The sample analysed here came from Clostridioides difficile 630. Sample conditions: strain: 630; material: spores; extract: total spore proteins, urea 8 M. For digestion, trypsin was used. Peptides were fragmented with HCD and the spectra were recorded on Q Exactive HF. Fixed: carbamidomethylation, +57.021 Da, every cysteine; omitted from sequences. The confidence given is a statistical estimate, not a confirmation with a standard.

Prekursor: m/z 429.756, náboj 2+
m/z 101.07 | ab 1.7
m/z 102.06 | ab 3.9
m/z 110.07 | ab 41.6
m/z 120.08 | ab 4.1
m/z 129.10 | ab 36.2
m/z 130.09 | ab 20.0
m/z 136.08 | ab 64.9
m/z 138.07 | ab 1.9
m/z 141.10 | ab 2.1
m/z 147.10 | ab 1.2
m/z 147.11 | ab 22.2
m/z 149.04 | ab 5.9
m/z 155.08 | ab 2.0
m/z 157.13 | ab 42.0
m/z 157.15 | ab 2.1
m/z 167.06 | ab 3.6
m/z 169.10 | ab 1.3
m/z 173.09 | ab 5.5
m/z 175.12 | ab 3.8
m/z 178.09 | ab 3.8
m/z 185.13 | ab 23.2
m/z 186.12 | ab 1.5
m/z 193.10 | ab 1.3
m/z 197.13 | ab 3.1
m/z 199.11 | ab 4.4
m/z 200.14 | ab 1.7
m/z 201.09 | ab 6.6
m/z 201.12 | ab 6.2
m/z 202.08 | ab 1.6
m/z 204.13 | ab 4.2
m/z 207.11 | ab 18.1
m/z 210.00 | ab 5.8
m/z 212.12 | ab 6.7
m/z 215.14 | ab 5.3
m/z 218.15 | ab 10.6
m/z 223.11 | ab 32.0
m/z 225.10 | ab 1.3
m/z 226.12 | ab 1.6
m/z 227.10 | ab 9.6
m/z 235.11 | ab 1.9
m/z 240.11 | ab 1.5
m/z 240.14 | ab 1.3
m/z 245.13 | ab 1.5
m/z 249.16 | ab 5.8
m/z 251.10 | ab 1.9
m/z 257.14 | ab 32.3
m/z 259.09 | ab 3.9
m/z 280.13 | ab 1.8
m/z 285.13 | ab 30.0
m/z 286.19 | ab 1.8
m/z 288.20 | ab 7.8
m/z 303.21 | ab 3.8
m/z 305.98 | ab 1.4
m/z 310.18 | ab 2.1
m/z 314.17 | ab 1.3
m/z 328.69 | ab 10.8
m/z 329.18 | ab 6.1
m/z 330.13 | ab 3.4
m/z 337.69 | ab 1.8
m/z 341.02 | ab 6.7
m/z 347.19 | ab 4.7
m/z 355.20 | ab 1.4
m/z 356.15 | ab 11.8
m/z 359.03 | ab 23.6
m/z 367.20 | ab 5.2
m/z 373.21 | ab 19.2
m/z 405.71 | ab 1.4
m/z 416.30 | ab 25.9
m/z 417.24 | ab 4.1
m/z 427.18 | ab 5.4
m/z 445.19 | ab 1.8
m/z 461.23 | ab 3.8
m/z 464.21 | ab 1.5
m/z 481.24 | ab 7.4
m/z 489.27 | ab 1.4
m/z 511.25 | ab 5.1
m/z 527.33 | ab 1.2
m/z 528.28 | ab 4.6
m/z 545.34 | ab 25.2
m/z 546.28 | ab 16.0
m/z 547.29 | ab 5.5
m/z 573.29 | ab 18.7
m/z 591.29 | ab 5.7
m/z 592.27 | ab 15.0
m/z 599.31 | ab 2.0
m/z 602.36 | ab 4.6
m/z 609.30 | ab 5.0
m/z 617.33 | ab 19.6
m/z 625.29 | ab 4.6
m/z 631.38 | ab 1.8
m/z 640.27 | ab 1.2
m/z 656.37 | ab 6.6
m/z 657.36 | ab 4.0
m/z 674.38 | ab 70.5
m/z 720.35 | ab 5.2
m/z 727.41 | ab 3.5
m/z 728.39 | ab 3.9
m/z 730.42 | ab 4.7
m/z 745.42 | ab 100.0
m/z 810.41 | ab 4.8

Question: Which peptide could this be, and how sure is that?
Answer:
1. IAEEIRK | confident

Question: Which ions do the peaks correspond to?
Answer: 102.06 (immonium E), 129.10 (y1-H2O), 130.09 (y1-NH3), 147.11 (y1), 157.13 (a2), 185.13 (b2), 286.19 (y2-NH3), 303.21 (y2), 314.17 (b3), 328.69 (y5-H2O++), 329.18 (y5-NH3++), 330.13 (internal AEE), 337.69 (y5++), 373.21 (y6++), 416.30 (y3), 527.33 (y4-H2O), 528.28 (internal EEIR), 545.34 (y4), 656.37 (y5-H2O), 674.38 (y5), 727.41 (y6-H2O), 728.39 (y6-NH3), 745.42 (y6)
Likely also present: HFPEEAK, charge 2, m/z 429.21; its peaks: 218.15 (y2), 285.13 (b2), 347.19 (y3), 573.29 (y5), 640.27 (b5), 720.35 (y6)